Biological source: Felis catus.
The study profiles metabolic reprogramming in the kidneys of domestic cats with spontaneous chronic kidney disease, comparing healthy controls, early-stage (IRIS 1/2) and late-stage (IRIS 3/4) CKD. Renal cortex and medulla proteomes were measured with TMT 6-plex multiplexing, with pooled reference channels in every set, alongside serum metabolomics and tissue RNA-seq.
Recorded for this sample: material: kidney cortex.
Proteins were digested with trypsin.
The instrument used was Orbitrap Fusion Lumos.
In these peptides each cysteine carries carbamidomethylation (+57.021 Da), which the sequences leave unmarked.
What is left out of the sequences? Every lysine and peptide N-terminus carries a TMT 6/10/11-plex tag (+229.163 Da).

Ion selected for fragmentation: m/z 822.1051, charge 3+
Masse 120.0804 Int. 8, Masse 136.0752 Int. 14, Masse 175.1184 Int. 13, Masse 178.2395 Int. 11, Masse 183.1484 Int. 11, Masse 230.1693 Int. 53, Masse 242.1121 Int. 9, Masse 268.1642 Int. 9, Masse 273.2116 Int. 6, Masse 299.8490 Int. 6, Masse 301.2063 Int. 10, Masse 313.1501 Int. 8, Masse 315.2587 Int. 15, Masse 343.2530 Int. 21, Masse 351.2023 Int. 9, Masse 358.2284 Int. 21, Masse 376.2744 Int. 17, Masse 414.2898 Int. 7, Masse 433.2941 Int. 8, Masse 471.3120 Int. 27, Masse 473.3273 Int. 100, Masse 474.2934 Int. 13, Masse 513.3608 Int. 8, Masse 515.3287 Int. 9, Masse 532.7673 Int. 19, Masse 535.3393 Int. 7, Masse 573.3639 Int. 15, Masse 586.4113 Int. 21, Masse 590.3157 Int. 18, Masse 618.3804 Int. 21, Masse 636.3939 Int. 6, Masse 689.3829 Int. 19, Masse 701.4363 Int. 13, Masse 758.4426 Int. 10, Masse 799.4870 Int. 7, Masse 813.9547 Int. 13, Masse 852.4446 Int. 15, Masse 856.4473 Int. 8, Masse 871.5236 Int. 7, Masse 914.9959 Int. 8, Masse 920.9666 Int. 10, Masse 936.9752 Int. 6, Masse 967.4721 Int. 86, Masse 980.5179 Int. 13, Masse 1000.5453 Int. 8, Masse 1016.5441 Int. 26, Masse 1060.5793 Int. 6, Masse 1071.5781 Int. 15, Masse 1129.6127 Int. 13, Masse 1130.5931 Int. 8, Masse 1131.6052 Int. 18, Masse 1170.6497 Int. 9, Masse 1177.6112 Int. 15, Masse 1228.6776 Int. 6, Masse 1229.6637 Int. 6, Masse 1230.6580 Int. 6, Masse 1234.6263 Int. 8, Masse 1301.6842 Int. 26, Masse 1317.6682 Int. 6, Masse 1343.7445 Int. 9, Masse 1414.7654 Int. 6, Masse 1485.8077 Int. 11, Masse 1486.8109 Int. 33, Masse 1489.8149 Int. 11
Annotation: 136.0752 imm. Y; 230.1693 intact tag; 268.1642 internal-PLG; 376.2744 y1; 473.3273 y2; 586.4113 y3; 590.3157 b3; 689.3829 b4; 701.4363 y4; 852.4446 b5; 967.4721 b6; 1016.5441 y7; 1177.6112 b8; 1234.6263 b9; 1317.6682 b10-H2O
Ranking:
* VTCVYDPLGTIGEEDLPK	0.99
Intensity explained: 43% | Cleavages seen: 11 of 17 | Precursor neutral mass: 2463.293 Da